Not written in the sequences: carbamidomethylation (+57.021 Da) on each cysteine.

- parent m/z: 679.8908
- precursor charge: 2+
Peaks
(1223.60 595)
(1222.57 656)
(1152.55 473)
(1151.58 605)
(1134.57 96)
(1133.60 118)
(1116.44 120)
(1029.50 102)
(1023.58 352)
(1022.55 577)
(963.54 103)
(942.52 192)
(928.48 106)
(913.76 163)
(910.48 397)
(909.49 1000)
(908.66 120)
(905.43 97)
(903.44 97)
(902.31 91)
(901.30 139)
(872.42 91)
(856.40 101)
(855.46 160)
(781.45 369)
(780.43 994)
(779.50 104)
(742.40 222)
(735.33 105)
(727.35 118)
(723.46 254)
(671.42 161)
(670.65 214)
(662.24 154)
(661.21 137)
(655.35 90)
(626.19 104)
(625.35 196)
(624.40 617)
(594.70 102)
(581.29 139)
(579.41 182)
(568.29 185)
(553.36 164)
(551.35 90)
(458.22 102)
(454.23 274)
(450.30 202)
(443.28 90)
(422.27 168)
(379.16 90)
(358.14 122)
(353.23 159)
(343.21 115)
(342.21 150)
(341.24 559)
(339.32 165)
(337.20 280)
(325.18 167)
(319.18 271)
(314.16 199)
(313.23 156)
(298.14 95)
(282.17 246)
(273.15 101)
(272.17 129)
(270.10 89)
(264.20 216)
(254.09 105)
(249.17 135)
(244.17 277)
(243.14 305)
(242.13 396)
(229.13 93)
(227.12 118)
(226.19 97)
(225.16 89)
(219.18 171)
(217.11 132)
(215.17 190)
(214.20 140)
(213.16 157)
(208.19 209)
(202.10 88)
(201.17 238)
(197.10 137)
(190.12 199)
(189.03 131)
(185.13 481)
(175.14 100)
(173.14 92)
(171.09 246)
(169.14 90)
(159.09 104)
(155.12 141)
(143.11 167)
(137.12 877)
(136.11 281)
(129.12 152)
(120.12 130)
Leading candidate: K[Label:13C(6)15N(2)]AELEGVAVTAPR[Label:13C(6)15N(4)]
ID confidence: near certain, 99%
Mods: a heavy SILAC label on K1 and a heavy SILAC label on R13
Chemical formula: C46[13C]12H101N11[15N]6O19
Mass error: -1.0 ppm
Explained intensity: 48%
Source protein: Coiled-coil domain-containing protein 9 (CCDC9, Q9Y3X0)
Position in protein: 44-56
Organism: Homo sapiens
Order not shown by the fragments: none
Annotation:
* 909.49 = y9
* 780.43 = y8
* 1222.57 = y12
* 624.40 = y6
* 1151.58 = y11
* 1223.60 = y12 13C
* 1022.55 = y10
* 185.13 = y1
* 1152.55 = y11 13C
* 910.48 = y9 13C
* 781.45 = y8 13C
* 1023.58 = y10 13C
* 337.20 = b3
* 454.23 = y4
* 319.18 = b3-18
* 723.46 = y7
* 282.17 = y2
* 264.20 = y2-18
* 208.19 = b2
* 450.30 = b4
* 190.12 = b2-18
* 625.35 = y6 13C
* 422.27 = a4
* 553.36 = y5
* 353.23 = y3
* 1133.60 = y11-18
* 735.33 = b7
* 905.43 = b9
* 551.35 = a5

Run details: The origin of the sample is Homo sapiens. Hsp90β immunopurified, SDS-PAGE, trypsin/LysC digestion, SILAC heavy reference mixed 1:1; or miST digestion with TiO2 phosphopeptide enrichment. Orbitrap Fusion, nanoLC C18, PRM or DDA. These spectra were measured on Orbitrap Fusion. Fragment masses are of low resolution, good to about 0.5 m/z.